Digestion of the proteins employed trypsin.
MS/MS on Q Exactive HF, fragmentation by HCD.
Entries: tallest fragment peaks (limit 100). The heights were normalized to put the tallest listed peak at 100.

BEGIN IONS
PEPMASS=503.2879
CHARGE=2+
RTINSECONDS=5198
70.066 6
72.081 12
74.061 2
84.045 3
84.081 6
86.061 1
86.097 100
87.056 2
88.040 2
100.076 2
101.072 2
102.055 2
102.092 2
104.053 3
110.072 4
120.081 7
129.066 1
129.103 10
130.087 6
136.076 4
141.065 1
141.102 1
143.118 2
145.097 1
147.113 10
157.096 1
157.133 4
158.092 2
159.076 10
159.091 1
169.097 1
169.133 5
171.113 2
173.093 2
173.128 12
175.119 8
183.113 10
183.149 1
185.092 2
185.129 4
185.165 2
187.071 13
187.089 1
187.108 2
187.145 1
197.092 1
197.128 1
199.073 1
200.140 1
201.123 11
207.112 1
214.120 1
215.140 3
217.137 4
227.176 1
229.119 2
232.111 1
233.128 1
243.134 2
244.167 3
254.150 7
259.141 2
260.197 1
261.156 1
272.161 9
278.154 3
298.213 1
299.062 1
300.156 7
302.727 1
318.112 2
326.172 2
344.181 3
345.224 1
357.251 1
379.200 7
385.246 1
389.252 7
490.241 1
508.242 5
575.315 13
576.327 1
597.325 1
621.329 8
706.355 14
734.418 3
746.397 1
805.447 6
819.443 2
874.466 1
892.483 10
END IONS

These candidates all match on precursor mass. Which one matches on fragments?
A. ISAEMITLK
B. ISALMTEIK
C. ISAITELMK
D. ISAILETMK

Selected: D, ISAILETMK.

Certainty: very strong, 99%
Ion assignments: 147.11 is y_1+, 278.15 is y_2+, 379.20 is y_3+, 508.24 is y_4+, 621.33 is y_5+, 734.42 is y_6+, 805.45 is y_7+, 892.48 is y_8+, 201.12 is b_2+, 272.16 is b_3+, 385.25 is b_4+, 129.10 is y_1-H2O+, 130.09 is y_1-NH3+, 874.47 is y_8-H2O+, 183.11 is b_2-H2O+, 254.15 is b_3-H2O+, 173.13 is a_2+, 244.17 is a_3+, 357.25 is a_4+, 141.07 is int SA-H2O, 157.13 is int AI-CO, 159.08 is int SA, 185.13 is int AI, 215.14 is int LE-CO, 227.18 is int IL, 243.13 is int LE, 298.21 is int AIL, 326.17 is int LET-H2O, 344.18 is int LET, 74.06 is immonium T, 84.05 is immonium E-H2O, 84.08 is immonium K-NH3, 86.10 is immonium L/I, 102.06 is immonium E, 104.05 is immonium M